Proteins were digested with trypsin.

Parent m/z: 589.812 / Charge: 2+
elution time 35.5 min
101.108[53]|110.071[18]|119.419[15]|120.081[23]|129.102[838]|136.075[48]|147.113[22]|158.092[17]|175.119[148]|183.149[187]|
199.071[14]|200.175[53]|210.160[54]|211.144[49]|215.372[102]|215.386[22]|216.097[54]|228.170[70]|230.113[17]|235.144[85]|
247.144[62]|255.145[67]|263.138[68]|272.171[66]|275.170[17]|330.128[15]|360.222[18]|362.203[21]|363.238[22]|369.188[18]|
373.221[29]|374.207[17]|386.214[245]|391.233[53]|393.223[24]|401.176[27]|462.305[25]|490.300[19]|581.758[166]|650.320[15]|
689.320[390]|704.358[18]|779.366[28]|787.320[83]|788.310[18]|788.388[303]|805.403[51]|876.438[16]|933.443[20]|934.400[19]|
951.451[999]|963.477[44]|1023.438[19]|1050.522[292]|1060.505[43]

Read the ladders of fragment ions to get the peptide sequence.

Precursor m/z 589.812 at 2+ works out to 1177.609 Da neutral mass.

Reading the y ions from the C-terminus, with water plus a proton (19.018) as the start:
y1 175.119: +156.101 = R
y2 272.171: +97.052 = P
y3 386.214: +114.043 = N
y 689.320: +303.106 = residues not identified by this step
y 788.388: +99.068 = V
y 951.451: +163.063 = Y
y 1050.522: +99.071 = V
Whole peptide (MH+) minus the last y ion: 128.09 = K

b-ion ladder, read starting at the N-terminus, from a single proton (1.007):
b2 228.170: +227.163 = maybe K + V; order not shown
b3 391.233: +163.063 = Y
b4 490.300: +99.067 = V

Sequence with mass gaps: KVYV{303.106}NPR.

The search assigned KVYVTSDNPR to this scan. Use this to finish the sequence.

TSD weighs 303.107, for the gap of 303.106.
The whole peptide comes to 1177.609 Da, against 1177.609 measured.

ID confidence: 0.99
Fragment annotation:
ion	m/z
a_1+	101.108
Imm-Y	136.075
y_1-NH3+	158.092
y_1+	175.119
a_2+	200.175
b_2-H2O+	210.160
b_2-NH3+	211.144
b_2+	228.170
VY-CO internal	235.144
y_2-NH3+	255.145
VY internal	263.138
y_2+	272.171
a_3+	363.238
y_3-NH3+	369.188
b_3-H2O+	373.221
b_3-NH3+	374.207
y_3+	386.214
b_3+	391.233
a_4+	462.305
b_4+	490.300
y_6+	689.320
y_7+	788.388
y_8-H2O+	933.443
y_8+	951.451
y_9+	1050.522
Probable co-eluting peptide: REDEQEFAR [z=2] - y_3+ 393.223, b_3+ 401.176, y_5+ 650.320, y_6+ 779.366, b_6+ 787.320, y_8+ 1023.438